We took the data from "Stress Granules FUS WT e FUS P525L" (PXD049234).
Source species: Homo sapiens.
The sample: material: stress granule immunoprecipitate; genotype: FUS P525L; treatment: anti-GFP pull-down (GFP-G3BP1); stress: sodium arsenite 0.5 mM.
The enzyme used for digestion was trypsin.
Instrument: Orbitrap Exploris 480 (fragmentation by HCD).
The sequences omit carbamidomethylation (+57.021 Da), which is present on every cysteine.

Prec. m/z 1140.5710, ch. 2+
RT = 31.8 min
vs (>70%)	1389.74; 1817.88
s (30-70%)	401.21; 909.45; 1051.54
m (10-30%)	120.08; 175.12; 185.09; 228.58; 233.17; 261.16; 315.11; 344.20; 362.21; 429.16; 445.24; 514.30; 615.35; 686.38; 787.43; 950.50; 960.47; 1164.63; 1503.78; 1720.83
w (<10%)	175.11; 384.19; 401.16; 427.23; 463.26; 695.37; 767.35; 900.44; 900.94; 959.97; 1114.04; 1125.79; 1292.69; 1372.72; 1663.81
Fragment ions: imm(F) at 120.08 | y1 at 175.12 | a2 at 233.17 | b2 at 261.16 | internal PGC at 315.11 | b3-18 at 344.20 | b3 at 362.21 | y3-17 at 384.19 | y3 at 401.21 | internal PGCN at 429.16 | b4-18 at 445.24 | b4 at 463.26 | y4 at 514.30 | y5 at 615.35 | y6 at 686.38 | y12^2 at 695.37 | y7 at 787.43 | y16-18^2 at 900.44 | y16-17^2 at 900.94 | y16^2 at 909.45 | y8 at 950.50 | y17^2 at 959.97 | y17^2 iso1 at 960.47 | y9 at 1051.54 | y10 at 1164.63 | y11 at 1292.69 | y12-17 at 1372.72 | y12 at 1389.74 | y13 at 1503.78 | y14 at 1663.81 | y15 at 1720.83 | y16 at 1817.88
Possible sequences:
- FLTTPGCNPQLTYTATLPER: almost certain, 99%
PTMs: only the fixed ones
Formula: C101H158N26O32S
Bonds covered: 17 of 19
Protein match: Ubiquitin carboxyl-terminal hydrolase 54 (USP54, Q70EL1)
Protein positions: 1556-1575
Precursor neutral mass: 2279.127 Da